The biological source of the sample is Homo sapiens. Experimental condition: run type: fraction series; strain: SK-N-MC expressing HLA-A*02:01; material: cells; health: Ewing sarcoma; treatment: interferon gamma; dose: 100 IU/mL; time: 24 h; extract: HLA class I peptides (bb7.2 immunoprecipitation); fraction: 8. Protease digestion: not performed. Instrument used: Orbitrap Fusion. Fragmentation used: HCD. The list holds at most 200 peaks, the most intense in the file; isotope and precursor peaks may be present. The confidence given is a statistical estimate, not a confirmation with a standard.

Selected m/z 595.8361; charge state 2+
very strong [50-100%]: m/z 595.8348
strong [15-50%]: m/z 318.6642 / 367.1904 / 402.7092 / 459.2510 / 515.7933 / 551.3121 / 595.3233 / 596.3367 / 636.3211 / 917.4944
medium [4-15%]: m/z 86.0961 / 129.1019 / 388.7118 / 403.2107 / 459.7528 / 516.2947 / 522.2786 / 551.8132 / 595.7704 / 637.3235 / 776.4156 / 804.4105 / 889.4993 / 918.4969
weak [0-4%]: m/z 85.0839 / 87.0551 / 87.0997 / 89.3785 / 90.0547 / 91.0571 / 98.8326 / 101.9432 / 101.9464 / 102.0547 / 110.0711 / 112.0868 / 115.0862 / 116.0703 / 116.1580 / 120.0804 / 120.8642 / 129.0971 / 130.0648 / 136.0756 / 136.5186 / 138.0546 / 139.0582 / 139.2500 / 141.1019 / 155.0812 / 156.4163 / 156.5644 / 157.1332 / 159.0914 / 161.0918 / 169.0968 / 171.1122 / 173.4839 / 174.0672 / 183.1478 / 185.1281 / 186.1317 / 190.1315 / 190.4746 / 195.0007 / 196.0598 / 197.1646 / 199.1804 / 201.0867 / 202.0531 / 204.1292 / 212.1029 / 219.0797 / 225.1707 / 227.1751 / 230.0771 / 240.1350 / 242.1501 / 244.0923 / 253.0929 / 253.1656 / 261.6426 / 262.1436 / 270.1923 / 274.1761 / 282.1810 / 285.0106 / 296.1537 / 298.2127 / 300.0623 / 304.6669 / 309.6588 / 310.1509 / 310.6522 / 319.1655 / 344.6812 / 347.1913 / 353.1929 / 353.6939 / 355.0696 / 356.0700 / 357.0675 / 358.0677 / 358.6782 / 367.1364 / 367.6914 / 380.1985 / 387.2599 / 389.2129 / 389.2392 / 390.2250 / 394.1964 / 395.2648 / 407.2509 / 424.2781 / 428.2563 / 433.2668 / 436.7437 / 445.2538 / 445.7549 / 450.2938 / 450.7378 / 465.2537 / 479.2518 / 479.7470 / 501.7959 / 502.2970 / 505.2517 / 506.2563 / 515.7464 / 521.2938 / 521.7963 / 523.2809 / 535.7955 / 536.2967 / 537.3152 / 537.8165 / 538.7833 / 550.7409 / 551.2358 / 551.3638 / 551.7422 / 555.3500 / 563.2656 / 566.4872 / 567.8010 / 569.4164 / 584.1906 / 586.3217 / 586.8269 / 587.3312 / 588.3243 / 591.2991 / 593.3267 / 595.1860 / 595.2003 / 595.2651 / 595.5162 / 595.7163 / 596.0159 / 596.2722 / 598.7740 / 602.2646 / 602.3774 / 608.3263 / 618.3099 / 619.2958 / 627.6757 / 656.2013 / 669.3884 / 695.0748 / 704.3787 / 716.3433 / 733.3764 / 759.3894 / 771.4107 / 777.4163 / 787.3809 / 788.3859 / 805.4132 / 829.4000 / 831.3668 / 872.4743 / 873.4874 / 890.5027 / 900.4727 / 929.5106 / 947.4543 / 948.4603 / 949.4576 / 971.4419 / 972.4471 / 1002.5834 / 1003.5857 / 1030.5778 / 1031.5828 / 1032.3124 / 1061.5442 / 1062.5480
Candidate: RLHDNPALLAA [0.99]
Chemical formula: C52H87N17O15
Theoretical neutral mass: 1189.6568 Da
Precursor mass error: +0.7 ppm
Matched intensity: 81%
Backbone bonds with an ion: 9 of 10
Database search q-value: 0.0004
From protein: Cryptochrome-2 (CRY2, Q49AN0)
Residues: 33-43
Precursor neutral mass: 1189.658 Da
Order not shown by the fragments: R1-L2
Peaks accounted for: [(86.0961, "imm L/I"), (87.0551, "imm N"), (87.0997, "imm L/I 13C"), (90.0547, "y(1)"), (110.0711, "imm H"), (112.0868, "imm R-NH3"), (141.1019, "internal PA-CO"), (157.1332, "internal AL-CO"), (161.0918, "y(2)"), (169.0968, "internal PA"), (185.1281, "internal AL"), (186.1317, "internal AL 13C"), (199.1804, "internal LL-CO"), (212.1029, "internal NP"), (227.1751, "internal LL"), (230.0771, "internal DN"), (253.0929, "internal HD"), (253.1656, "b(2)-NH3"), (270.1923, "b(2)"), (274.1761, "y(3)"), (282.1810, "internal PAL"), (298.2127, "internal ALL"), (309.6588, "b(5)-H2O++"), (310.1509, "b(5)-NH3++"), (310.6522, "b(5)-NH3++ 13C"), (318.6642, "b(5)++"), (319.1655, "b(5)++ 13C"), (358.6782, "b(6)-NH3++"), (367.1364, "internal HDN"), (367.1904, "b(6)++"), (367.6914, "b(6)++ 13C"), (387.2599, "y(4)"), (389.2392, "b(3)-H2O"), (390.2250, "b(3)-NH3"), (394.1964, "b(7)-NH3++"), (395.2648, "internal PALL"), (402.7092, "b(7)++"), (403.2107, "b(7)++ 13C"), (407.2509, "b(3)"), (450.7378, "b(8)-NH3++"), (459.2510, "b(8)++"), (459.7528, "b(8)++ 13C"), (505.2517, "b(4)-NH3"), (506.2563, "b(4)-NH3 13C"), (515.7933, "b(9)++"), (516.2947, "b(9)++ 13C"), (522.2786, "b(4)"), (523.2809, "b(4) 13C"), (551.3121, "b(10)++"), (551.8132, "b(10)++ 13C"), (555.3500, "y(6)"), (586.8269, "parent-H2O++"), (587.3312, "parent-H2O++ 13C"), (595.8348, "parent++"), (596.3367, "parent++ 13C"), (608.3263, "a(5)"), (618.3099, "b(5)-H2O"), (619.2958, "b(5)-NH3"), (636.3211, "b(5)"), (637.3235, "b(5) 13C"), (669.3884, "y(7)"), (716.3433, "b(6)-NH3"), (733.3764, "b(6)"), (776.4156, "a(7)"), (777.4163, "a(7) 13C"), (787.3809, "b(7)-NH3"), (788.3859, "b(7)-NH3 13C"), (804.4105, "b(7)"), (805.4132, "b(7) 13C"), (889.4993, "a(8)"), (890.5027, "a(8) 13C"), (900.4727, "b(8)-NH3"), (917.4944, "b(8)"), (918.4969, "b(8) 13C"), (1002.5834, "a(9)"), (1003.5857, "a(9) 13C"), (1030.5778, "b(9)"), (1031.5828, "b(9) 13C")]